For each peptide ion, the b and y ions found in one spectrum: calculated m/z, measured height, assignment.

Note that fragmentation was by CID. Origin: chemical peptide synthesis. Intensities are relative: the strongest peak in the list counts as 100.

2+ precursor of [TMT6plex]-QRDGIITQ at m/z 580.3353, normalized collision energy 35
- 248.124 = 42 [y2+]
- 343.693 = 11 [b4++]
- 358.229 = 11 [b1+]
- 361.208 = 11 [y3+]
- 400.235 = 21 [b5++]
- 456.777 = 37 [b6++]
- 507.301 = 100 [b7++]
- 514.330 = 16 [b2+]
- 531.314 = 11 [y5+]
- 629.357 = 47 [b3+]
- 799.462 = 16 [b5+]
- 802.442 = 5 [y7+]
- 912.546 = 37 [b6+]
- 1013.594 = 16 [b7+]

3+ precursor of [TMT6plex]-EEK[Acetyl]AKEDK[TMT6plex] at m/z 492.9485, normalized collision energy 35
- 188.642 = 4 [y1++]
- 246.155 = 2 [y2++]
- 310.676 = 2 [y3++]
- 329.684 = 6 [b3++]
- 359.213 = 10 [b1+]
- 365.203 = 5 [b4++]
- 374.724 = 25 [y4++]
- 376.276 = 100 [y1+]
- 410.242 = 9 [y5++]
- 429.250 = 17 [b5++]
- 488.255 = 10 [b2+]
- 551.285 = 28 [b7++]
- 559.816 = 5 [y7++]
- 620.345 = 83 [y3+]
- 658.361 = 26 [b3+]
- 729.398 = 55 [b4+]
- 748.440 = 14 [y4+]
- 819.477 = 2 [y5+]
- 857.493 = 6 [b5+]

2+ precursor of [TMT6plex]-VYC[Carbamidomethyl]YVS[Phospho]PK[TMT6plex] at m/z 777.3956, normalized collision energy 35
- 329.239 = 6 [b1+]
- 376.276 = 17 [y1+]
- 473.328 = 100 [y2+]
- 492.302 = 5 [b2+]
- 531.748 = 1 [y6++]
- 640.327 = 4 [y3+]
- 652.333 = 5 [b3+]
- 739.395 = 5 [y4+]
- 815.396 = 5 [b4+]
- 902.459 = 2 [y5+]
- 914.464 = 9 [b5+]
- 1081.463 = 2 [b6+]
- 1178.516 = 2 [b7+]
- 1225.553 = 4 [y7+]

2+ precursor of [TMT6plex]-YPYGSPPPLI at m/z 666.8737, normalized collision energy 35
- 342.239 = 2 [y3+]
- 393.234 = 6 [b1+]
- 439.292 = 15 [y4+]
- 490.286 = 1 [b2+]
- 536.344 = 94 [y5+]
- 623.376 = 8 [y6+]
- 653.350 = 100 [b3+]
- 710.371 = 1 [b4+]
- 797.403 = 73 [b5+]
- 894.456 = 2 [b6+]
- 940.514 = 2 [y9+]
- 991.509 = 6 [b7+]
- 1088.561 = 3 [b8+]